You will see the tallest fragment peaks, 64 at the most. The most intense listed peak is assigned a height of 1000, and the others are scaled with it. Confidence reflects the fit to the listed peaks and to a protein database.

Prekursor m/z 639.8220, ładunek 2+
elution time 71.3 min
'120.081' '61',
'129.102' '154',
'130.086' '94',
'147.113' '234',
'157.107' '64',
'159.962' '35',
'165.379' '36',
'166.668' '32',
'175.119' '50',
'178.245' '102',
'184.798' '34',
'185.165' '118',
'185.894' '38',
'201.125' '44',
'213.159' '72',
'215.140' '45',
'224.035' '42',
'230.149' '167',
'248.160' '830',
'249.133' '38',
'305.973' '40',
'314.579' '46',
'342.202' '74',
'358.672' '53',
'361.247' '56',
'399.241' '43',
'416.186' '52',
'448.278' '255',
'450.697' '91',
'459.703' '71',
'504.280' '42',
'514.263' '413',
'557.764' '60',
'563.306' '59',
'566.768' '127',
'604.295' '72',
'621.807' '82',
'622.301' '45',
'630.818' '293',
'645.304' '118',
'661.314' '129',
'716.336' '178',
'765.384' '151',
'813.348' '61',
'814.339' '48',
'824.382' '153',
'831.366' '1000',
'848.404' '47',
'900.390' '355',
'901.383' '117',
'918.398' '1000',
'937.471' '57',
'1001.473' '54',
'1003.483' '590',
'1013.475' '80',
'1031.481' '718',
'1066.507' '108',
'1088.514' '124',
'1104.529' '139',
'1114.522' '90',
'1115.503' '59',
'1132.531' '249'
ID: RLEDMADSITK
Certainty: high, 99%
Mods: none; Molecular formula: C52H91N15O20S; Mass error: +0.7 ppm; Matched intensity: 80%; Bonds covered: 7 of 10; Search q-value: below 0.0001; Protein: GOLD domain-containing protein (tmed-10, Q20546); Location: 138-148; Stretches of unproven order: R1-D4
Peak identities: 129.10: y1-H2O; 130.09: y1-NH3; 147.11: y1; 201.13: int SI; 215.14: int IT; 230.15: y2-H2O; 248.16: y2; 358.67: b6++; 361.25: y3; 416.19: b7++; 448.28: y4; 450.70: b8-H2O++; 459.70: b8++; 514.26: b4; 557.76: b10-H2O++; 563.31: y5; 566.77: b10++; 630.82: parent-H2O++; 645.30: b5; 716.34: b6; 765.38: y7; 813.35: b7-H2O; 814.34: b7-NH3; 831.37: b7; 900.39: b8-H2O; 918.40: b8; 1003.48: a9; 1013.48: b9-H2O; 1031.48: b9; 1104.53: y10-H2O; 1114.52: b10-H2O; 1115.50: b10-NH3; 1132.53: b10

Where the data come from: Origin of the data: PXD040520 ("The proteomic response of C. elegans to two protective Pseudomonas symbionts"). The specimen is from Caenorhabditis elegans. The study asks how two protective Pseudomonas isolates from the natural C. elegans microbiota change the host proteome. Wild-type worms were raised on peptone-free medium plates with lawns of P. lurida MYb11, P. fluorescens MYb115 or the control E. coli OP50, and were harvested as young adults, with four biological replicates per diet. The sample: material: whole body; genotype: wild type; treatment: Escherichia coli OP50 (control); time: 12 h post L4 (young adult); medium: peptone-free medium plates. Protein cleavage by trypsin. MS2 spectra: HCD, acquired on Orbitrap Fusion Lumos.